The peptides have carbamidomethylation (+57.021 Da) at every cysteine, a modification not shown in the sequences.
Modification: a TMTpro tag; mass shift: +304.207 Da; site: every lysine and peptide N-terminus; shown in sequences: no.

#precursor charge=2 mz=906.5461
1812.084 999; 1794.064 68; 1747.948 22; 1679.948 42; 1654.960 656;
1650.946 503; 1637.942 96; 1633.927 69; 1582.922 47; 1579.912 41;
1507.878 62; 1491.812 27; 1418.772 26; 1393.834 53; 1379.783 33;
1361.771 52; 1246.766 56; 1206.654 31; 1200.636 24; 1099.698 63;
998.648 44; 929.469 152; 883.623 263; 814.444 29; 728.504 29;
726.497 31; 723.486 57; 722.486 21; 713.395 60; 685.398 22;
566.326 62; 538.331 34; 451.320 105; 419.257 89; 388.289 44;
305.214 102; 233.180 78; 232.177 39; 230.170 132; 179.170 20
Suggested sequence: NFFTDKK (near certain)
Modified residues: only the fixed ones
Chemical formula: C66[13C]21H137N13[15N]6O21
Calculated monoisotopic mass: 1811.0763 Da
Explained intensity: 50%
Taxon: Python bivittatus
Peaks accounted for:
305.214 intact tag
419.257 b1
451.320 y1
538.331 a2
566.326 b2
685.398 a3
713.395 b3
814.444 b4
883.623 y2
929.469 b5
998.648 y3
1099.698 y4
1246.766 y5
1361.771 b6
1393.834 y6
1812.084 p

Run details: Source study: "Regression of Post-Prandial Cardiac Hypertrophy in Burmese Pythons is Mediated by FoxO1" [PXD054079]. The sample was prepared from Python bivittatus. Sample conditions: material: heart ventricle tissue; mixed: pooled feeding timepoints (TMT multiplex). Digestion: trypsin. Instrument | Q Exactive HF-X. Note that fragments of known charge are reported as if singly charged.